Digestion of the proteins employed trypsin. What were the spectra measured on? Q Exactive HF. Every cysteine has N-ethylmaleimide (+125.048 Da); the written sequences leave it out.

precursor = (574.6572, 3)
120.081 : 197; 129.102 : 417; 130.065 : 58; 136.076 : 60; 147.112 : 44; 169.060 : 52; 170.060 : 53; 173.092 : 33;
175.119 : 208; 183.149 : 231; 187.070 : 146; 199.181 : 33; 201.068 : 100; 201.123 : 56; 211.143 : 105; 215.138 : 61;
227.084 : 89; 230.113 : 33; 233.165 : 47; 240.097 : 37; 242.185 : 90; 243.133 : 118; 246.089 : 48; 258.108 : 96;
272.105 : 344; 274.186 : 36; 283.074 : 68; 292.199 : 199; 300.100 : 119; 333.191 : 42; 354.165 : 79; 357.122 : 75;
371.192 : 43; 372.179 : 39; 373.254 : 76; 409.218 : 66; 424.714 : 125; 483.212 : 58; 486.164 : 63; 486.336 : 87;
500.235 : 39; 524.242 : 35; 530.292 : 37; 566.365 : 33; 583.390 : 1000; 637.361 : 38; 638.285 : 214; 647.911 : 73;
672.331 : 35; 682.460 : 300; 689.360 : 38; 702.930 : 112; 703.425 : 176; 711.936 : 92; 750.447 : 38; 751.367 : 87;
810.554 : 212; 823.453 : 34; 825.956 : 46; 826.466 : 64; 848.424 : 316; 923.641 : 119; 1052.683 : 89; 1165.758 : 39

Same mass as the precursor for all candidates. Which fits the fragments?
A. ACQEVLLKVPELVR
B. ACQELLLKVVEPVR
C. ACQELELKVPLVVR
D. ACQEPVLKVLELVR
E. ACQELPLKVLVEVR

Candidate C. The b and y ions that match come to 8 for A, 9 for B, 15 for C, 8 for D and 9 for E.

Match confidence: confident, 99%
Peak identities:
583.390	y5+
272.105	a2+
682.460	y6+
183.149	internal PL-CO
810.554	y7+
175.119	y1+
292.199	y5++
703.425	y12-NH3++
923.641	y8+
300.100	b2+
243.133	internal EL
702.930	y12-H2O++
211.143	internal PL
258.108	internal QE
711.936	y12++
242.185	internal LK
1052.683	y9+
486.336	y4+
373.254	y3+
357.122	internal CQ
647.911	y11++
486.164	internal CQE
215.138	internal EL-CO
825.956	y13++
371.192	internal QEL
1165.758	y10+
500.235	internal QELE
240.097	internal QE-H2O
274.186	y2+
566.365	y5-NH3+
230.113	internal QE-CO